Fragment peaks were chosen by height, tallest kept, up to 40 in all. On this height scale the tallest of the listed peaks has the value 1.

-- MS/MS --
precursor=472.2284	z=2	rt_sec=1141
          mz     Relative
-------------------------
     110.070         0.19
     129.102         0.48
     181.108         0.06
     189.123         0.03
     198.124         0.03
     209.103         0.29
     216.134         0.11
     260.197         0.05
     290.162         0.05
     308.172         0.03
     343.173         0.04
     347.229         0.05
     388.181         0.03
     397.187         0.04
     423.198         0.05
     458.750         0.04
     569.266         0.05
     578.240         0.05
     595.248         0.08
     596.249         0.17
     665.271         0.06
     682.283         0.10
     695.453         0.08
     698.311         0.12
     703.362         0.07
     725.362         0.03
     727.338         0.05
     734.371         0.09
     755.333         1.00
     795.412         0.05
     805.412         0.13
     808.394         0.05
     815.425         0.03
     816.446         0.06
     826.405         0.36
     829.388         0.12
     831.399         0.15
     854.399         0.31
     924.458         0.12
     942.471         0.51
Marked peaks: {"189.123": "y2 +VA", "343.173": "b3 +GER", "569.266": "b5 +PE", "698.311": "b6 +E", "755.333": "b7 +G", "854.399": "b8 +V", "423.198": "b4-NH3", "727.338": "a7", "826.405": "a8"}
Peptide matches:
* GERPEEGVA	very strong, 99%
Modifications: none | Chemical formula: C38H62N12O16 | Precursor mass error: +1.7 ppm | Share of listed intensity explained: 37% | Bond coverage: 5 of 8 | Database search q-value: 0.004 | Source protein: Ribosome quality control complex subunit TCF25 (TCF25, Q9BQ70) | Observed mass: 942.442 Da | Order not shown by the fragments: G1-R3, P4-E5
Further peaks fit a co-eluting peptide: HAVDGDSKL, 2+, precursor 471.24. Ions: b2 209.103, y2 260.197, b3 308.172, y3 347.229, b6 595.248, b7 682.283

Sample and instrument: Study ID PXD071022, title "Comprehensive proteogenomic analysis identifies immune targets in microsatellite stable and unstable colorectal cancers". Taxonomy: Homo sapiens. Conditions of this sample: material: primary tumor tissue (large intestine); clinical group: colorectal adenocarcinoma; extract: HLA class I peptides (W6/32 immunoprecipitation). Note that the peptides were measured with no protease digestion. The spectra were recorded on Orbitrap Ascend.